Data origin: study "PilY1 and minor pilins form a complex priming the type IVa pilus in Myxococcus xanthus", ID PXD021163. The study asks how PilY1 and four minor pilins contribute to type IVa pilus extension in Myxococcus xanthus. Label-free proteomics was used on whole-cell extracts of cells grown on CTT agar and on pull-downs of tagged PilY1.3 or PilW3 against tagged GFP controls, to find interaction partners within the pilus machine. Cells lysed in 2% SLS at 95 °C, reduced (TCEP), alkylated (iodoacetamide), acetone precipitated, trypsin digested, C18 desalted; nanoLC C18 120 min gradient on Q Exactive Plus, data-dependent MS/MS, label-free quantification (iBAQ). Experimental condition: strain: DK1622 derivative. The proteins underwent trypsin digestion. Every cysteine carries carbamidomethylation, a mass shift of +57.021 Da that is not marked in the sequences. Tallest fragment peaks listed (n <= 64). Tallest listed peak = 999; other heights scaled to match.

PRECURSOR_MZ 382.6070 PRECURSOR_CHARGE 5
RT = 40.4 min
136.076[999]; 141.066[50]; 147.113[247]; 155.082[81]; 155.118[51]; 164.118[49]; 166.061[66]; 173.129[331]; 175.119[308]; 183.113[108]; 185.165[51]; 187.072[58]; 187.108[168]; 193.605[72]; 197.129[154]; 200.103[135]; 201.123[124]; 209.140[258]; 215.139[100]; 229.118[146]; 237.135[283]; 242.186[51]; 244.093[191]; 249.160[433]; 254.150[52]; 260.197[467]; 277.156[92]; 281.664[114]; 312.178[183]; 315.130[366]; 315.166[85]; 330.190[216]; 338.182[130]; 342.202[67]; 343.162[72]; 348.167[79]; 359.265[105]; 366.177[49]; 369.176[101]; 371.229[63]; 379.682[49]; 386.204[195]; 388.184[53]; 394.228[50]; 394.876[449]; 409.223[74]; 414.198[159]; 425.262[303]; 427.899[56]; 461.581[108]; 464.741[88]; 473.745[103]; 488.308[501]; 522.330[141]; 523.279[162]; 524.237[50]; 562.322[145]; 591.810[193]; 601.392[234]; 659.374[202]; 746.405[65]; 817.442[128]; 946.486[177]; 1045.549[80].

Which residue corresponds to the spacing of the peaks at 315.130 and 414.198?
The residue mass of valine (V) is 99.068, which matches the gap of 99.068.

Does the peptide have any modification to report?
No, there is none to report.

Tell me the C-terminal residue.
Arginine (R).

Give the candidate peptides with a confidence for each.
AGADVLTVHVEASPHLHR
Match probability: 0.99

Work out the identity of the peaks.
175.119 [y1], 200.103 [b3], 244.093 [GAD internal], 281.664 [y4^2+], 312.178 [y2], 315.130 [b4], 330.190 [y5^2+], 338.182 [TVH internal], 343.162 [GADV internal], 348.167 [HVE-H2O internal], 366.177 [HVE internal], 386.204 [a5], 394.876 [y10^3+], 409.223 [y7^2+], 414.198 [b5], 425.262 [y3], 427.899 [y11^3+], 461.581 [y12^3+], 464.741 [y8-H2O^2+], 473.745 [y8^2+], 523.279 [y9^2+], 562.322 [y4], 591.810 [y10^2+], 659.374 [y5], 746.405 [y6], 817.442 [y7], 946.486 [y8], 1045.549 [y9]